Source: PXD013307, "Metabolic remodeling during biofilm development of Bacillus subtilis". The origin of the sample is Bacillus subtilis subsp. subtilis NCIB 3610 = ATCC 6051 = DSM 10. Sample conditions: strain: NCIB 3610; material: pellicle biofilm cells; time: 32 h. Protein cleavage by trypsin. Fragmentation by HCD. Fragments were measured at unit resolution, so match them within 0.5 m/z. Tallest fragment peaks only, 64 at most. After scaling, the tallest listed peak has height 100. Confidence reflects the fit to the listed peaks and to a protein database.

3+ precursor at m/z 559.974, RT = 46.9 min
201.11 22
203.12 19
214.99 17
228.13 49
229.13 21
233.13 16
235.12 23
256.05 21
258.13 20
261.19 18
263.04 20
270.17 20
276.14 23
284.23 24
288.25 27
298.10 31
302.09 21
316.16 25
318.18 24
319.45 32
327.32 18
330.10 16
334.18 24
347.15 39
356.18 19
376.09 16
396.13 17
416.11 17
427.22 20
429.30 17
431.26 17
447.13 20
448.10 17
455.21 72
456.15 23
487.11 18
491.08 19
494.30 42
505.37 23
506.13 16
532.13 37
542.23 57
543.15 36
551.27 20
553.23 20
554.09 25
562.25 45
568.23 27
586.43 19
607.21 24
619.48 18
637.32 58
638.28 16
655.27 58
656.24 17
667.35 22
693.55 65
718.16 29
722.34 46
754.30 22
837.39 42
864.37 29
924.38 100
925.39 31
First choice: KGVAVLSVSDDLFAEK - 0.99
Modified residues: none
Calculated monoisotopic mass: 1676.8985 Da
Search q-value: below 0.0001
Source protein: Putative thiamine pyrophosphate-containing protein YdaP (ydaP, P96591)
Position in protein: 154-169
Taxon: Bacillus subtilis
Assigned peaks: 228.13 [b5²⁺] | 258.13 [y2-H2O] | 276.14 [y2] | 330.10 [y3-NH3] | 347.15 [y3] | 356.18 [b4] | 427.22 [a5] | 455.21 [b5] | 456.15 [b5 13C] | 494.30 [y4] | 551.27 [b6-NH3] | 554.09 [precursor-H2O³⁺] | 607.21 [y5] | 637.32 [b7-H2O] | 638.28 [b7-H2O 13C] | 655.27 [b7] | 656.24 [b7 13C] | 722.34 [y6] | 837.39 [y7] | 924.38 [y8] | 925.39 [y8 13C]